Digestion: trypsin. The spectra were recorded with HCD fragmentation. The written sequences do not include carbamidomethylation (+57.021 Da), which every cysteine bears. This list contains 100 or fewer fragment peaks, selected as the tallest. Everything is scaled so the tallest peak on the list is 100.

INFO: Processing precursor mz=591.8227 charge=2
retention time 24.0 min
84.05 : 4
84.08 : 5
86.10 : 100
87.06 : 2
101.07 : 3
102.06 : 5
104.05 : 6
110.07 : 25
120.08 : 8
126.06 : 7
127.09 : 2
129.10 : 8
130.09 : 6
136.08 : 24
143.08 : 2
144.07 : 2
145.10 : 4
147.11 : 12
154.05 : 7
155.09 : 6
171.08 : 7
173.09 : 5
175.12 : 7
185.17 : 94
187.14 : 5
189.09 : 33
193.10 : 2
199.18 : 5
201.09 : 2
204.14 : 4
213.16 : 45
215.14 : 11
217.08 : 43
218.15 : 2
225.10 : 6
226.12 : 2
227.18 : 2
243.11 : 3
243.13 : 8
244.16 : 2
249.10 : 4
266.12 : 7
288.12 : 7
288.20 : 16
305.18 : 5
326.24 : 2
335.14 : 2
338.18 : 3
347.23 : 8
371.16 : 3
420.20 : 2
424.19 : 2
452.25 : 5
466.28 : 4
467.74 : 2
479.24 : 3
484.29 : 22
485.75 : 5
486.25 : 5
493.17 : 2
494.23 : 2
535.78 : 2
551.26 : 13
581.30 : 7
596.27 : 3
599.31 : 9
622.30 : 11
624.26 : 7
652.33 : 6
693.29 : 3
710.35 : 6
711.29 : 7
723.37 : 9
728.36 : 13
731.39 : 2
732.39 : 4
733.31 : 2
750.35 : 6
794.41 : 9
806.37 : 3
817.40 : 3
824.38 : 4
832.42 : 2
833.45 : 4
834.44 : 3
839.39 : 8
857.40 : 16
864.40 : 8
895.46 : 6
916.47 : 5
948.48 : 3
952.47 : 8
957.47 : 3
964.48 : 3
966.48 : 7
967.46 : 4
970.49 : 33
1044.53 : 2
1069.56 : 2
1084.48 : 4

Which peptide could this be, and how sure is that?
LVLEEN(deam)HSIK
P(correct): 99%

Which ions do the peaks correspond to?
84.05 is imm. E-H2O; 84.08 is imm. K-NH3; 86.10 is imm. L/I; 102.06 is imm. E; 110.07 is imm. H; 129.10 is y1-H2O; 130.09 is y1-NH3; 147.11 is y1; 185.17 is a2; 213.16 is b2; 215.14 is int. LE-CO; 225.10 is int. HS; 243.13 is int. LE; 326.24 is b3; 338.18 is int. HSI; 347.23 is y3; 420.20 is y7-H2O 2+; 466.28 is y4-H2O; 484.29 is y4; 485.75 is y8 2+; 486.25 is y8 2+ isotope; 599.31 is y5; 710.35 is y6-H2O; 728.36 is y6; 839.39 is y7-H2O; 857.40 is y7; 952.47 is y8-H2O; 970.49 is y8; 1069.56 is y9

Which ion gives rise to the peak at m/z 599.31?
m/z 599.31 is assigned as y5, that is, the last 5 residues (NHSIK), charge 1+.

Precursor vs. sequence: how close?
Since the calculated m/z is 591.8219, the error works out to +1.4 ppm.

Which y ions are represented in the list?
y1, y3, y4, y5, y6, y7, y8 and y9.